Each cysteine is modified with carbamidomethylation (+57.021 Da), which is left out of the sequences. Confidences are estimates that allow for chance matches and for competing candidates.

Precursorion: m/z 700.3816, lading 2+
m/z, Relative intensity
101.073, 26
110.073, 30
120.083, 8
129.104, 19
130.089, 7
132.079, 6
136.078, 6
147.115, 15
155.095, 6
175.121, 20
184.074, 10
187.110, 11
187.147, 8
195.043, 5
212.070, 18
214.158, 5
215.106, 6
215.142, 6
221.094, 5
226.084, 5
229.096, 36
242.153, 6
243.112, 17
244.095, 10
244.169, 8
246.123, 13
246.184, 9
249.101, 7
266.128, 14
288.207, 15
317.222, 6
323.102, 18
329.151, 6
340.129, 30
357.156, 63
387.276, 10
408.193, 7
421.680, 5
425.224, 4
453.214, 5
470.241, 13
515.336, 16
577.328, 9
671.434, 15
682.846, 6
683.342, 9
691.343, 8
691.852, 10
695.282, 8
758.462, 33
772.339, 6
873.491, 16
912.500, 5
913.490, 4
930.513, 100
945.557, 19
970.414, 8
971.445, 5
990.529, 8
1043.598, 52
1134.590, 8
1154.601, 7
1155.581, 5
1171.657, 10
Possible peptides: {"NNQLGDSGVQVIR": 0.90}
Explained intensity: 59%
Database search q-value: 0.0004
Protein: SNF2 helicase associated domain-containing protein (RAK27_05720, A0AAW9JRB4)
Protein positions: 411-423
Measured neutral mass: 1398.749 Da
Peak identities:
175.121: y1
288.207: y2
387.276: y3
515.336: y4
671.434: y6
758.462: y7
873.491: y8
930.513: y9
1043.598: y10
1171.657: y11
229.096: b2
357.156: b3
470.241: b4
912.500: y9-H2O
913.490: y9-NH3
577.328: y11-H2O^2+
212.070: b2-NH3
340.129: b3-NH3
453.214: b4-NH3
214.158: int. QL-CO
242.153: int. QL
243.112: int. NQ
101.073: immonium Q

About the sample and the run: Recorded for this sample: material: bacterial cells; medium: meat simulation medium; time: exponential growth phase. The proteins had been digested by trypsin. Acquired on Q Exactive HF-X with HCD.